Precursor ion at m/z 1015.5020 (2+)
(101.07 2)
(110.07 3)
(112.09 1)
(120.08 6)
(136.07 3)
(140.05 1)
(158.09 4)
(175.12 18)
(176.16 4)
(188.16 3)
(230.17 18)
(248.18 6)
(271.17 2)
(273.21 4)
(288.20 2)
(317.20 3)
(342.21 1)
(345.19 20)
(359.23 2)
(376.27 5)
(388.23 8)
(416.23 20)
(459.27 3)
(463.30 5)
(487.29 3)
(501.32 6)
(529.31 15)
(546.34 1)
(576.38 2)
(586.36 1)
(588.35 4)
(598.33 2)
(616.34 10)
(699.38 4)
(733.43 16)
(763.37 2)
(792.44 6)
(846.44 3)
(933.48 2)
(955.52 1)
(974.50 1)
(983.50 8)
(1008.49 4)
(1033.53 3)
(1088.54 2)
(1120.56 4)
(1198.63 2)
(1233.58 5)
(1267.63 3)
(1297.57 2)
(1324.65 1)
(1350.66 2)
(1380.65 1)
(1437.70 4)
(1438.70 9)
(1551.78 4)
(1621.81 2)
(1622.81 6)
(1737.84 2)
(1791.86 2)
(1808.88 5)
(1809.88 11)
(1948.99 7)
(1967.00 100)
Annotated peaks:
imm(Q): 101.07
imm(R-NH3): 112.09
imm(F): 120.08
y1-NH3: 158.09
y1: 175.12
intact tag: 230.17
y2-NH3: 271.17
y2: 288.20
a1: 317.20
y3-NH3: 342.21
b1: 345.19
y3: 359.23
a2: 388.23
b2: 416.23
y4: 487.29
a3: 501.32
b3: 529.31
y5: 586.36
a4: 588.35
b4-H2O: 598.33
b4: 616.34
b5-CH4SO: 699.38
y6: 733.43
b5: 763.37
b6-CH4SO: 846.44
b7-CH4SO: 933.48
parent-CH4SO^2: 983.50
y9: 1033.53
y10: 1120.56
b10-CH4SO: 1233.58
y11: 1267.63
b10: 1297.57
y12-CH4SO: 1350.66
b11-CH4SO: 1380.65
y13-CH4SO: 1437.70
y15-CH4SO: 1621.81
Peptide matches:
1. [+229.1629]-DALSM[+15.9949]FSANDFVQALR (probable, 90%)
Formula: C86[13C]4H141N22[15N]O28S
Calculated monoisotopic mass: 2029.0142 Da
Mass error: -12.2 ppm
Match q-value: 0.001
Measured neutral mass: 2028.989 Da

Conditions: Sample: Nematostella vectensis. Sample conditions: material: decellularized mesoglea (extracellular matrix). enzyme=trypsin. Mass spectrometer used: Q Exactive.